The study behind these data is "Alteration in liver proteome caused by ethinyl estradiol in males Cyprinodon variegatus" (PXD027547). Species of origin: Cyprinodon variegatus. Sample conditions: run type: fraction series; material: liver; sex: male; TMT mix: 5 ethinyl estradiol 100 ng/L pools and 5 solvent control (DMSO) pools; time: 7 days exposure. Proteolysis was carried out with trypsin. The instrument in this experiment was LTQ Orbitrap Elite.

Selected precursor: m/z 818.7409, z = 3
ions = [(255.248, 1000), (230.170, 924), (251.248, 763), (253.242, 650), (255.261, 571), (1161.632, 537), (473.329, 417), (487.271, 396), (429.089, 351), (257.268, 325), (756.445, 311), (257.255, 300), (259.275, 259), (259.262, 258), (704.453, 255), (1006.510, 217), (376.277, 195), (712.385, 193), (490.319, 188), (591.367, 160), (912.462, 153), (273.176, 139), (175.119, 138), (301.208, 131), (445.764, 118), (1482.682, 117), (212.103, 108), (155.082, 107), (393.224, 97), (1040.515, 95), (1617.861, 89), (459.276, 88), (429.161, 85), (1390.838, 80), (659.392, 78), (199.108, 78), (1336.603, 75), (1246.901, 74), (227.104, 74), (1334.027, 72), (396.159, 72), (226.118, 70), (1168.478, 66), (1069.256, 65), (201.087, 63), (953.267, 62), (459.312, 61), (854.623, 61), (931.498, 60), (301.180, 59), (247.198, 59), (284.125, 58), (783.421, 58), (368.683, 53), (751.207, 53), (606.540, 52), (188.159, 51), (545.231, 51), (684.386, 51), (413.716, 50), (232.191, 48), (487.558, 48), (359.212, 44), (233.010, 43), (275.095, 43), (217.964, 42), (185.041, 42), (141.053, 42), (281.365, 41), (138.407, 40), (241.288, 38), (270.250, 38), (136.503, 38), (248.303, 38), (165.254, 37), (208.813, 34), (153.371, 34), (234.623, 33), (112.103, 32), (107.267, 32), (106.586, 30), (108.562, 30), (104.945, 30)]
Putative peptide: (tmt)-AGEPQAEQPESDETPGEPK(tmt)
Est. probability: 99%
Close rivals: none in contention
Modified residues: a TMT 6/10/11-plex tag on the N-terminus and a TMT 6/10/11-plex tag on K19
Intensity explained: 25%
Backbone bonds with an ion: 10 of 18
Taxon: Cyprinodon variegatus
Precursor neutral mass: 2453.201 Da
Peak labels: 376.277 = y1 | 473.329 = y2 | 659.392 = y4 | 756.445 = y5 | 301.208 = b1 | 487.271 = b3 | 712.385 = b5 | 783.421 = b6 | 912.462 = b7 | 1040.515 = b8 | 459.276 = a3 | 684.386 = a5 | 230.170 = cleaved tag